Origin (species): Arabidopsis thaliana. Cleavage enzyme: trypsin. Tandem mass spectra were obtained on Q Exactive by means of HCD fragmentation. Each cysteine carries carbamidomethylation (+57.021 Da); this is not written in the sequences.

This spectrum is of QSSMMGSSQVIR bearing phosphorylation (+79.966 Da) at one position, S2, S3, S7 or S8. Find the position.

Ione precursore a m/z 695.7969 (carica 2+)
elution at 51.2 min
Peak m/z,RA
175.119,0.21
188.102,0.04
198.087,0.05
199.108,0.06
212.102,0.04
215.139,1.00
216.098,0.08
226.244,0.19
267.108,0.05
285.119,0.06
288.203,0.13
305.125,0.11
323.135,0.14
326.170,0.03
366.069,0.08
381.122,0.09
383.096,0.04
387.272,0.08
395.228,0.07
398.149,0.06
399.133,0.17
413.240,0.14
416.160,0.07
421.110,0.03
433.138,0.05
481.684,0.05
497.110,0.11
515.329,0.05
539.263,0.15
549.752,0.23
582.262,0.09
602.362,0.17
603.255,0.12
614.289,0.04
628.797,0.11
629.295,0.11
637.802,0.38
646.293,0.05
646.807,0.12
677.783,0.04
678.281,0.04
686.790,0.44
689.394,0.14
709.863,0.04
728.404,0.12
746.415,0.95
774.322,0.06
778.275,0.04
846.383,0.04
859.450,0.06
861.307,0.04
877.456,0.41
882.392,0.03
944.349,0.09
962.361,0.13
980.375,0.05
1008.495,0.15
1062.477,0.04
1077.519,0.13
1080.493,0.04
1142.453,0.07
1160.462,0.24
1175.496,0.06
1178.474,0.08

What is seen for b2 at 216.098 and y10 at 1175.496 fits S3 and does not fit S2. When tested against y7 at 746.415, y8 at 877.456 and y9 at 1008.495, the placement at S3 holds and the placement at S7 does not. It is S3, and not S8, that fits y5 at 602.362, y7 at 746.415 and y8 at 877.456. The modification is assigned to S3: QSS[Phospho]MMGSSQVIR.

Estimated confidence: 99%
Annotation:
175.12: y1
188.10: a2
198.09: b2-H2O
216.10: b2
285.12: b3-H3PO4
288.20: y2
366.07: b3-NH3
383.10: b3
387.27: y3
416.16: b4-H3PO4
497.11: b4-NH3
515.33: y4
539.26: y10-H3PO4++
602.36: y5
646.81: precursor-H3PO4++
686.79: precursor-H2O++
689.39: y6
728.40: y7-H2O
746.42: y7
859.45: y8-H2O
877.46: y8
1008.50: y9
1077.52: y10-H3PO4
1175.50: y10